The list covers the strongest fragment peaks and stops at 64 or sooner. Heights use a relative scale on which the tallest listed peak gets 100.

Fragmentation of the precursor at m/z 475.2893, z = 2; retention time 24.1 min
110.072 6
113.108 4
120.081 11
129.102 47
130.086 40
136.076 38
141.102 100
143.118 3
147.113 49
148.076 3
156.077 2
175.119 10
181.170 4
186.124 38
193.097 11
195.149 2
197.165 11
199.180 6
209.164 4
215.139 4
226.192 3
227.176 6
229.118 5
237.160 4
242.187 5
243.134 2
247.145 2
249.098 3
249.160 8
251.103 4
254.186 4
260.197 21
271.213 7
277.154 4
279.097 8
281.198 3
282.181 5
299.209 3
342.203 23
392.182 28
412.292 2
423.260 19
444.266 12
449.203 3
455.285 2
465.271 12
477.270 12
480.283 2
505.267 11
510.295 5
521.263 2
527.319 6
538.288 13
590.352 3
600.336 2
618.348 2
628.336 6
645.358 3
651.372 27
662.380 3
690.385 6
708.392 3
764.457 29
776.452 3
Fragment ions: 147.113: y1; 260.197: y2; 423.260: y3; 538.288: y4; 651.372: y5; 764.457: y6; 186.124: b1; 299.209: b2; 412.292: b3; 527.319: b4; 690.385: b5; 129.102: y1-18; 130.086: y1-17; 242.187: y2-18; 521.263: y4-17; 281.198: b2-18; 282.181: b2-17; 510.295: b4-17; 271.213: a2; 199.180: int(LL-28); 227.176: int(LL); 229.118: int(LD); 249.160: int(YL-28); 251.103: int(DY-28); 277.154: int(YL); 279.097: int(DY); 342.203: int(LLD); 392.182: int(LDY); 505.267: int(LLDY); 136.076: Imm-Y
Best hit: [Carbamidomethyl]-KLLDYLK (85%)
Elemental formula: C45H76N10O12
Monoisotopic mass: 948.5644 Da
Cleavages seen: 6 of 6
Neutral mass: 948.564 Da
Order not fixed by the main ion series: none

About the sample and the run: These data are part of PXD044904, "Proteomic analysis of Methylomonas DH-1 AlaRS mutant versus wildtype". The biological material was derived from Methylomonas sp. The sample: strain: DH-1; material: cells; medium: nitrate mineral salts medium with 20% methane. Protein cleavage by trypsin. Fragmentation by HCD; spectra measured on Q Exactive Plus.